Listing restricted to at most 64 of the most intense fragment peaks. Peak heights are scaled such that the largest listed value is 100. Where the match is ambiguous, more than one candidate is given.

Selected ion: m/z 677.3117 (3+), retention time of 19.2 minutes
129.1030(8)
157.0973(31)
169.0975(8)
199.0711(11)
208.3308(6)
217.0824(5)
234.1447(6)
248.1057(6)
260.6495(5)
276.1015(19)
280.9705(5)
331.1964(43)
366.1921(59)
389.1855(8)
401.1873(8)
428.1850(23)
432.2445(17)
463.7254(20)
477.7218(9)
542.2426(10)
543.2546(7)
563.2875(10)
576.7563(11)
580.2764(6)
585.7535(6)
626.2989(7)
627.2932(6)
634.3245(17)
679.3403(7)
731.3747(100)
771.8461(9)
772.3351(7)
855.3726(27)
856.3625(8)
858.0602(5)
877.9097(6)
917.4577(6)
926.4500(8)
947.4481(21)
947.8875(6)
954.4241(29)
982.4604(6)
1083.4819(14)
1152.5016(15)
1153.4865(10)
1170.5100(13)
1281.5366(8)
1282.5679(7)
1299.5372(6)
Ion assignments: 129.1030 = y1-H2O | 157.0973 = y3-H2O²⁺ | 169.0975 = internal PA | 199.0711 = internal ES-H2O | 217.0824 = internal ES | 234.1447 = y2 | 248.1057 = a2 | 276.1015 = b2 | 331.1964 = y3 | 366.1921 = y7²⁺ | 389.1855 = b3 | 401.1873 = internal PAMT | 428.1850 = b7²⁺ | 432.2445 = y4 | 477.7218 = b8²⁺ | 542.2426 = b9²⁺ | 563.2875 = y5 | 576.7563 = b10-H2O²⁺ | 585.7535 = b10²⁺ | 634.3245 = y6 | 731.3747 = y7 | 771.8461 = y14²⁺ | 855.3726 = b7 | 877.9097 = y16²⁺ | 947.4481 = y9 | 954.4241 = b8 | 1083.4819 = b9 | 1152.5016 = b10-H2O | 1170.5100 = b10 | 1281.5366 = b11-H2O | 1299.5372 = b11
Call: (carb)-TMIVHDDVESEPAMTPSK (confidence 0.40)

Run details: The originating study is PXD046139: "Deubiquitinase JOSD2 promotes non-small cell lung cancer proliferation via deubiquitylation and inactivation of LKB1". Organism of origin: Homo sapiens. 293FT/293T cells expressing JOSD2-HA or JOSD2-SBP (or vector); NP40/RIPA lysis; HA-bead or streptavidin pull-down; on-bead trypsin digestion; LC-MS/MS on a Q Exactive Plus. The sample: material: cell lysate affinity pull-down. Protein cleavage by trypsin. Acquisition: HCD on Q Exactive Plus.